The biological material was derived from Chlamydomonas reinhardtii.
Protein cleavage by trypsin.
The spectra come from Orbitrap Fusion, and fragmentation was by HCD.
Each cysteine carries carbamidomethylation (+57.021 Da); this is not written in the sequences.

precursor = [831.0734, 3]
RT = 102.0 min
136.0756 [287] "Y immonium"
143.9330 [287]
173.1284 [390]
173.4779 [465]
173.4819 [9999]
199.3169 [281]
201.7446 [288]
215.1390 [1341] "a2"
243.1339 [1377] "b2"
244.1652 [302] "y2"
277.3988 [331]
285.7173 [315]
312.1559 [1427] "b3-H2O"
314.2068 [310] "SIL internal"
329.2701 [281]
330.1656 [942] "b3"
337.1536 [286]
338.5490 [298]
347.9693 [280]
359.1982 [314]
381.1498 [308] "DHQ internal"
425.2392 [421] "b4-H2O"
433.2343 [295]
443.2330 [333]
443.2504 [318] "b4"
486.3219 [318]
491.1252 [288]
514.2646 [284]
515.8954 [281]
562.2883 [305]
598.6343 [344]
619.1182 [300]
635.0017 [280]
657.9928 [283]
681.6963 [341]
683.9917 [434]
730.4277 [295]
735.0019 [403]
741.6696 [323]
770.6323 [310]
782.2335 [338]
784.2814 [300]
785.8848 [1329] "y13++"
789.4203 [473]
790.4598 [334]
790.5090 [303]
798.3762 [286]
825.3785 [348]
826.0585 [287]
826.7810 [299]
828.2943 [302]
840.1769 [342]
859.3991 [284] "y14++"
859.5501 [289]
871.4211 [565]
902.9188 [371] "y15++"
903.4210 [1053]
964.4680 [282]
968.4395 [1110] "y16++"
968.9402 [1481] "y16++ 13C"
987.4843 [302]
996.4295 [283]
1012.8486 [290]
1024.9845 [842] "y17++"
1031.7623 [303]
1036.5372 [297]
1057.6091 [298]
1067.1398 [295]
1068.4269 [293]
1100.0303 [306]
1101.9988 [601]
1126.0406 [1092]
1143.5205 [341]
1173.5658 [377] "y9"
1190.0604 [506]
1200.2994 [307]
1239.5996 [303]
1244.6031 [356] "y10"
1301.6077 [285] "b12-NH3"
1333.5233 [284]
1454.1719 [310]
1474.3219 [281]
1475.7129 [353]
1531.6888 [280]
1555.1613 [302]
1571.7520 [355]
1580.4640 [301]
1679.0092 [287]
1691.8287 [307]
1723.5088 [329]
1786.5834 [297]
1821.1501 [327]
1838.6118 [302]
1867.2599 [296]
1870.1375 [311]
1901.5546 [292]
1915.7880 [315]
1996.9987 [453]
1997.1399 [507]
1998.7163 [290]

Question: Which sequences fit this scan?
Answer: IESILMSM[Oxidation]PQTASWLYDHQPK
Confidence in the match: confident, 98%

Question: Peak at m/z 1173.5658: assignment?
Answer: The annotation at m/z 1173.5658 is y9, which stands for the last 9 residues (SWLYDHQPK), charge 1+.